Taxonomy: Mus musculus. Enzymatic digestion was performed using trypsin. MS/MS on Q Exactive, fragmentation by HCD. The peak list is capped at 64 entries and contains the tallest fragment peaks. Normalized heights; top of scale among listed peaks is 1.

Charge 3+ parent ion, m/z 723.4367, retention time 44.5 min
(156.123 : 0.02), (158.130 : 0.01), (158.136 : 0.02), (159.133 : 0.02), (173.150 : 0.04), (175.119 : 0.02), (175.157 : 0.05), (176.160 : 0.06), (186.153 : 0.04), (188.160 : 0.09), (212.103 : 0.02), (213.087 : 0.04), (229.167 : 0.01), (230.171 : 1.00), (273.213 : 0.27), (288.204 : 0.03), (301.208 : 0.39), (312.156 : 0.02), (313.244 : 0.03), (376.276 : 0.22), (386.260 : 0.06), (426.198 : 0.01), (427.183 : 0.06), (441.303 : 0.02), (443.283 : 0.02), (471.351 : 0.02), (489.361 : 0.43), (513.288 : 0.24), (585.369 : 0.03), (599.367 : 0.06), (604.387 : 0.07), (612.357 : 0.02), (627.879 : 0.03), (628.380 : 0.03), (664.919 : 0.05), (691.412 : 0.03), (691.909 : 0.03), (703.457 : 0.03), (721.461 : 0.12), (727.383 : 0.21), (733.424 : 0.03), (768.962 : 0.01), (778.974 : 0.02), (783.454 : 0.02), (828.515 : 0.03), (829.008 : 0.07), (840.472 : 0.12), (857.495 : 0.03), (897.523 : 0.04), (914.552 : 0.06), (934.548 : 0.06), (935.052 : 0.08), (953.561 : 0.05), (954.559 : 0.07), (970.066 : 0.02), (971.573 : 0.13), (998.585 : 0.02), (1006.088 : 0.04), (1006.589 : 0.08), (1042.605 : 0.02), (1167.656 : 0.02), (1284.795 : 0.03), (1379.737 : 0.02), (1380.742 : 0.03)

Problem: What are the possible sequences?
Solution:
1. (tmt)-APDVDIK(tmt)GPNVDIK(tmt) 99%

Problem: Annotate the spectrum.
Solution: 376.276: y1, 489.361: y2, 604.387: y3, 703.457: y4, 914.552: y6, 971.573: y7, 664.919: y8^2, 721.461: y9^2, 778.974: y10^2, 828.515: y11^2, 934.548: y13^2, 301.208: b1, 513.288: b3, 612.357: b4, 727.383: b5, 840.472: b6, 599.367: b7^2, 627.879: b8^2, 733.424: b10^2, 471.351: y2-H2O, 897.523: y6-NH3, 953.561: y7-H2O, 273.213: a1, 212.103: internal PN, 213.087: internal PD, 312.156: internal PDV, 426.198: internal PNVD, 427.183: internal PDVD, 230.171: tag ion, 628.380: b8^2 isotope, 935.052: y13^2 isotope

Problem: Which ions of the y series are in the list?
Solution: y1, y2, y3, y4, y6, y7, y8, y9, y10, y11 and y13.

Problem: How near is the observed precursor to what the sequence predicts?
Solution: The calculated m/z is 723.4346, so the error is +2.8 ppm.

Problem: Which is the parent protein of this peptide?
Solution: AHNAK nucleoprotein (Ahnak, E9Q616), residues 1097 to 1110.